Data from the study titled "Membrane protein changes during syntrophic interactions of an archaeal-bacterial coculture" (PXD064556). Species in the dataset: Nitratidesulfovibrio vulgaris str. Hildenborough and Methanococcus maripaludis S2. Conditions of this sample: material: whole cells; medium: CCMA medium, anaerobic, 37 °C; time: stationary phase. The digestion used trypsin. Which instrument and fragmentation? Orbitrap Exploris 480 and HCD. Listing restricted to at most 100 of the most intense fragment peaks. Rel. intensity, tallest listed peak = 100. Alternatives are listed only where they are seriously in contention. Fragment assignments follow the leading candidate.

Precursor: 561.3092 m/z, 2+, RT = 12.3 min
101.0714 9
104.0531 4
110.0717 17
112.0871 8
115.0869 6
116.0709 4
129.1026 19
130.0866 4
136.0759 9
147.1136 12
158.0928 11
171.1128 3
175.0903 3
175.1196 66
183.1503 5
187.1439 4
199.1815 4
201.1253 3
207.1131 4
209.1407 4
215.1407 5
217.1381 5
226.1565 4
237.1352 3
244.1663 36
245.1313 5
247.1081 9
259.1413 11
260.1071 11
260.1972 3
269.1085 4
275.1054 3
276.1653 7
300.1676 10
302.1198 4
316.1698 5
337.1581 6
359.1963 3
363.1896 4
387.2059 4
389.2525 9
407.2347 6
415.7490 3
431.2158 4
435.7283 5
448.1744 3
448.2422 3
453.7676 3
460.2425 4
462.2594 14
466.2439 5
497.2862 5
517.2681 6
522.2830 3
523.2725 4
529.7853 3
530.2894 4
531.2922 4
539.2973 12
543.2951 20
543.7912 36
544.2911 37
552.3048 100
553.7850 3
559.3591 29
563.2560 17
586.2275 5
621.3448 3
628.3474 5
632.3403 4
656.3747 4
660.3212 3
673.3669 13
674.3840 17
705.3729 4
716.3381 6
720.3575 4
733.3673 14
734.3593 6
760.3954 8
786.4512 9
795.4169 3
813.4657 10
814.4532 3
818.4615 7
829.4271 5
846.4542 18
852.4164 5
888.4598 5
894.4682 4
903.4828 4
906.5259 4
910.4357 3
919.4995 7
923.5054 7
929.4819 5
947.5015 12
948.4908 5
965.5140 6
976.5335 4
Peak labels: 175.1196 = y1 +R | 276.1653 = y2 +T | 389.2525 = y3 +I | 559.3591 = y5 +GI | 674.3840 = y6 +D | 415.7490 = y7²⁺ +R | 497.2862 = y8²⁺ +Y | 563.2560 = b4 | 733.3673 = b6 +GI | 846.4542 = b7 +I | 947.5015 = b8 +T | 158.0928 = y1-NH3 | 259.1413 = y2-NH3 | 656.3747 = y6-H2O | 813.4657 = y7-NH3 | 407.2347 = y7-NH3²⁺ | 976.5335 = y8-NH3 | 275.1054 = b2-NH3 | 716.3381 = b6-NH3 | 829.4271 = b7-NH3 | 929.4819 = b8-H2O | 101.0714 = a1 | 705.3729 = a6 | 818.4615 = a7 | 919.4995 = a8 | 552.3048 = p-H2O²⁺ | 171.1128 = int(GI) | 187.1439 = int(IT-CO) | 215.1407 = int(IT) | 112.0871 = R-NH3 immonium | 136.0759 = Y immonium
First choice: QYRDGIITR
Confidence: 99%
Modified residues: none; Chemical formula: C48H80N16O15; Backbone bonds with an ion: 7 of 8; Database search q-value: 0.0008; From protein: DNA-directed RNA polymerase subunit beta' (rpoC, Q727C6); Taxon: Nitratidesulfovibrio vulgaris; Precursor neutral mass: 1120.604 Da